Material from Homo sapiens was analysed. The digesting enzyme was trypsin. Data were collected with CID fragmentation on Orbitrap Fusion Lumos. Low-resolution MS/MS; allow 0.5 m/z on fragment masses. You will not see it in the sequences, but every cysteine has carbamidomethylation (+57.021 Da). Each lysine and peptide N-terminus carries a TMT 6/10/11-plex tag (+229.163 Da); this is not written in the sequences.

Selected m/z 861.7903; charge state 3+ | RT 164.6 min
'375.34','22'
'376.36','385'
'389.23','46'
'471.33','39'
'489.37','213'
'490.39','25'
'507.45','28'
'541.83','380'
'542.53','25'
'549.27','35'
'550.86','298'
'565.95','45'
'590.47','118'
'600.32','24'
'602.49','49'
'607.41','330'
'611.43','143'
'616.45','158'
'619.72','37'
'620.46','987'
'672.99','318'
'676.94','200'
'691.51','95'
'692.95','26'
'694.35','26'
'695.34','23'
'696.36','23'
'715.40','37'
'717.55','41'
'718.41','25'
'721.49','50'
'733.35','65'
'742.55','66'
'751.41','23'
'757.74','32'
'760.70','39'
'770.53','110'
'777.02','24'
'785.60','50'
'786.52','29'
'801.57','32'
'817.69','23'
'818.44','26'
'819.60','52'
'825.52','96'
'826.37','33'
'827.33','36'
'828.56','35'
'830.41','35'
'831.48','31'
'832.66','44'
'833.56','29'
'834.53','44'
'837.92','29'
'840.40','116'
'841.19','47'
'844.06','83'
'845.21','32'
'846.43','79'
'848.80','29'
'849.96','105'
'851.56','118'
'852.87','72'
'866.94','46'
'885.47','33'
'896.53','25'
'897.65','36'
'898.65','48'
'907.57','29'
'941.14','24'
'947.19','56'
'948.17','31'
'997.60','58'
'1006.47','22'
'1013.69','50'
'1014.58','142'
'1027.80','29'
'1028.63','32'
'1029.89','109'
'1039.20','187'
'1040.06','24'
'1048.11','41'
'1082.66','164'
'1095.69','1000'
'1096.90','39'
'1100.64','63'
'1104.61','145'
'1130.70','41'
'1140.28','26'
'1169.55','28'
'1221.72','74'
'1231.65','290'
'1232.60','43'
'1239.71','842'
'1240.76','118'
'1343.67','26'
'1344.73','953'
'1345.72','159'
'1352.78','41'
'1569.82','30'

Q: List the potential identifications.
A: QIEGLDQSMLPQYCTTIK, 99%

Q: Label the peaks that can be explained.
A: 376.36 [y1] | 471.33 [b2] | 489.37 [y2] | 490.39 [y2 13C] | 550.86 [b8²⁺] | 590.47 [y3] | 600.32 [b3] | 607.41 [b9-H2O²⁺] | 616.45 [b9²⁺] | 620.46 [y8²⁺] | 672.99 [b10²⁺] | 676.94 [y9²⁺] | 691.51 [y4] | 721.49 [b11²⁺] | 770.53 [b5] | 834.53 [y5-NH3] | 849.96 [y12²⁺] | 851.56 [y5] | 866.94 [b13²⁺] | 885.47 [b6] | 907.57 [y13²⁺] | 1013.69 [b7] | 1014.58 [y6] | 1039.20 [b16-H2O²⁺] | 1082.66 [b8-H2O] | 1095.69 [b17-H2O²⁺] | 1100.64 [b8] | 1104.61 [b17²⁺ or y17-H2O²⁺] | 1221.72 [y8-H2O] | 1231.65 [b9] | 1232.60 [b9 13C] | 1239.71 [y8] | 1240.76 [y8 13C] | 1344.73 [b10] | 1345.72 [b10 13C] | 1352.78 [y9] | 1569.82 [b12]